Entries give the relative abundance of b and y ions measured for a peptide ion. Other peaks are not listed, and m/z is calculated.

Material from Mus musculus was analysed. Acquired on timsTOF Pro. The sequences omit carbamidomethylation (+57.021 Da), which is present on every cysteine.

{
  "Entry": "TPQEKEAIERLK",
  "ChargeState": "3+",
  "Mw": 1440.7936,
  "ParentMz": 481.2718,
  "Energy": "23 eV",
  "mz": [513.759, 545.341, 558.325, 622.354, 648.351, 658.425, 670.880, 713.346, 729.462, 784.384],
  "rel": [898, 528, 999, 797, 876, 786, 977, 101, 550, 550],
  "ann": ["b9^2", "y4", "y9^2", "y10^2", "b11^2", "y5", "y11^2", "b6", "y6", "b7"]
}

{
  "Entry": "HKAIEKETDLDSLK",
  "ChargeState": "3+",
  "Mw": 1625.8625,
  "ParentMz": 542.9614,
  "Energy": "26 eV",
  "mz": [337.198, 347.229, 354.214, 418.735, 450.282, 526.772, 575.340, 579.325, 589.301, 640.828, 681.362, 684.344, 690.367, 707.420, 740.886, 745.409, 791.415, 920.457, 937.510],
  "rel": [480, 944, 889, 787, 197, 661, 354, 574, 401, 535, 936, 417, 362, 220, 755, 999, 747, 338, 425],
  "ann": ["b3", "y3", "b6^2", "b7^2", "b4", "b9^2", "y5", "b5", "y10^2", "b11^2", "y12^2", "b12^2", "y6", "b6", "b13^2", "y13^2", "y7", "y8", "b8"]
}

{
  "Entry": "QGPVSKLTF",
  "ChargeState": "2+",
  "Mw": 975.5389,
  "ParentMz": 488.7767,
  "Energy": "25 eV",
  "mz": [382.208, 508.313, 595.345, 597.336, 694.413, 710.420, 791.466, 811.467, 848.488],
  "rel": [325, 999, 941, 593, 267, 465, 418, 430, 639],
  "ann": ["b4", "y4", "y5", "b6", "y6", "b7", "y7", "b8", "y8"]
}

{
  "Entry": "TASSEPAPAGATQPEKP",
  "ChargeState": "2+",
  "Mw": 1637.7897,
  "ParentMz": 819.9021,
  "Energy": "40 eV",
  "mz": [347.156, 373.208, 470.261, 476.199, 573.251, 598.320, 644.289, 699.367, 741.341, 770.404, 812.378, 827.426, 898.463, 940.437, 995.516, 1041.485, 1066.553],
  "rel": [256, 130, 999, 572, 321, 271, 271, 45, 442, 321, 105, 105, 196, 65, 201, 156, 381],
  "ann": ["b4", "y3", "y4", "b5", "b6", "y5", "b7", "y6", "b8", "y7", "b9", "y8", "y9", "b11", "y10", "b12", "y11"]
}